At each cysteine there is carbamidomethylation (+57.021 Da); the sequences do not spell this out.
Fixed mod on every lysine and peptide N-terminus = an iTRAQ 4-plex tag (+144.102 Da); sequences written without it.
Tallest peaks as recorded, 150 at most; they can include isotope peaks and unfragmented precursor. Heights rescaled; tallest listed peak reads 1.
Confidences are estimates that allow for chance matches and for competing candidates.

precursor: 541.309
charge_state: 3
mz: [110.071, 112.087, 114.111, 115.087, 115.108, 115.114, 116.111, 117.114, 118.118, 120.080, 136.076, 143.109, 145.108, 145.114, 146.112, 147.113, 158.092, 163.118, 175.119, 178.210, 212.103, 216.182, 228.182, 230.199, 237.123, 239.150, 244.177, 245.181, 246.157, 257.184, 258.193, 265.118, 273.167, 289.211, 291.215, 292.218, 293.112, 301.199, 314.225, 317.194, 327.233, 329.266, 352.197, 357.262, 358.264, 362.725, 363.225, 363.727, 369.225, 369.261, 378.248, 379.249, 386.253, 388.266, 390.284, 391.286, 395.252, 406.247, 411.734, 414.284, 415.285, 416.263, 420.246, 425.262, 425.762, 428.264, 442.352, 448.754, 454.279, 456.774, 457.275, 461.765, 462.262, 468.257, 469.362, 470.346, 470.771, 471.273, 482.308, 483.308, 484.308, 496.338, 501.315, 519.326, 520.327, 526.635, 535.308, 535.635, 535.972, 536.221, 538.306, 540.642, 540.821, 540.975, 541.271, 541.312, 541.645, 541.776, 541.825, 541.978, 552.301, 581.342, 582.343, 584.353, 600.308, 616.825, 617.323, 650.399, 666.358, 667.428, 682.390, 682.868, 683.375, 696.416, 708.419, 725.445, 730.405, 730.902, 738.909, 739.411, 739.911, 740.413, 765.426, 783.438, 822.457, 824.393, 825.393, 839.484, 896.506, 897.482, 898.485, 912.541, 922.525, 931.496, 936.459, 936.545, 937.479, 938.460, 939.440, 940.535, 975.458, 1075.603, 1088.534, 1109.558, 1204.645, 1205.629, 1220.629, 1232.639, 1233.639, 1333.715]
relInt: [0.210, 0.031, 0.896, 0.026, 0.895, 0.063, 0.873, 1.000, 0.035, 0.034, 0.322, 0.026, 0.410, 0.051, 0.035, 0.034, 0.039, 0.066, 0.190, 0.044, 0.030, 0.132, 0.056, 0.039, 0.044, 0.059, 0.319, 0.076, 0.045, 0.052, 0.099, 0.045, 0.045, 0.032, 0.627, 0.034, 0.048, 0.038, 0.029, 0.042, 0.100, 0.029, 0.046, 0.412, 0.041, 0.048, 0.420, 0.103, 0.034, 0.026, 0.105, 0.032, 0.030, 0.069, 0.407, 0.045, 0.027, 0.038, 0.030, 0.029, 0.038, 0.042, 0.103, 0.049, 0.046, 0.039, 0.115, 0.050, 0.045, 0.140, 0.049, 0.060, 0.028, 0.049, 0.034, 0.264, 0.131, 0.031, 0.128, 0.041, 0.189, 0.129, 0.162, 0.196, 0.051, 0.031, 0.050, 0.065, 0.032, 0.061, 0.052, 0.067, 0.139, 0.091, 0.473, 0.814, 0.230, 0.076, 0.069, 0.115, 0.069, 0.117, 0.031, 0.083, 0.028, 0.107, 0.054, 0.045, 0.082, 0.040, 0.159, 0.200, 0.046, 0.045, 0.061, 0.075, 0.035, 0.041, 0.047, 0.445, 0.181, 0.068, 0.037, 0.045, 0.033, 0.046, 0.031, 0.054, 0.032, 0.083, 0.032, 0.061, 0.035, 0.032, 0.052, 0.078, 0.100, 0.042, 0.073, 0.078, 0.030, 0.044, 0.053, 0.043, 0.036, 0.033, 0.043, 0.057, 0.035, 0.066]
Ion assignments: 291.22 -> y1 | 390.28 -> y2 | 519.33 -> y3 | 682.39 -> y4 | 783.44 -> y5 | 897.48 -> y6 | 1109.56 -> y8 | 682.87 -> y10 2+ | 258.19 -> b1 | 357.26 -> b2 | 257.18 -> b3 2+ | 725.45 -> b5 | 363.23 -> b5 2+ | 839.48 -> b6 | 420.25 -> b6 2+ | 940.54 -> b7 | 470.77 -> b7 2+ | 552.30 -> b8 2+ | 1232.64 -> b9 | 616.83 -> b9 2+ | 666.36 -> b10 2+ | 501.32 -> y3-H2O | 765.43 -> y5-H2O | 496.34 -> b3-NH3 | 708.42 -> b5-NH3 | 822.46 -> b6-NH3 | 411.73 -> b6-NH3 2+ | 922.53 -> b7-H2O | 461.77 -> b7-H2O 2+ | 230.20 -> a1 | 329.27 -> a2 | 912.54 -> a7 | 1204.65 -> a9 | 535.31 -> prec-H2O 3+ | 535.64 -> prec-NH3 3+ | 541.31 -> prec 3+ | 237.12 -> int TY-CO | 265.12 -> int TY | 293.11 -> int YE | 468.26 -> int VRPD | 112.09 -> immonium R-NH3 | 136.08 -> immonium Y | 145.11 -> intact tag | 114.11 -> tag reporter | 115.11 -> tag reporter | 115.11 -> tag reporter | 116.11 -> tag reporter | 117.11 -> tag reporter | 118.12 -> tag reporter iso1 | 146.11 -> intact tag iso1 | 292.22 -> y1 iso1 | 358.26 -> b2 iso1 | 363.73 -> b5 2+ iso1 | 391.29 -> y2 iso1 | 471.27 -> b7 2+ iso1 | 520.33 -> y3 iso1 | 535.97 -> prec-NH3 3+ iso1 | 541.65 -> prec 3+ iso1 | 541.98 -> prec 3+ iso2 | 617.32 -> b9 2+ iso1 | 683.38 -> y10 2+ iso1 | 898.49 -> y6 iso1 | 1233.64 -> b9 iso1
Best match: IVRPDNTYEVK [0.99]
Elemental formula: C67[13C]6H120N18[15N]2O21; Theoretical neutral mass: 1620.9079 Da; Bonds covered: 9 of 10; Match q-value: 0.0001; Protein: Calreticulin (Calr, P14211); Protein positions: 175-185; Organism: Mus musculus; Measured neutral mass: 1620.905 Da

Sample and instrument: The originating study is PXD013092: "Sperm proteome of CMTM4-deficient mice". Material from Mus musculus was analysed. Recorded for this sample: material: sperm; itraq mix: Cmtm4 knockout and wild type. Enzyme: trypsin. Tandem mass spectra were obtained on Q Exactive.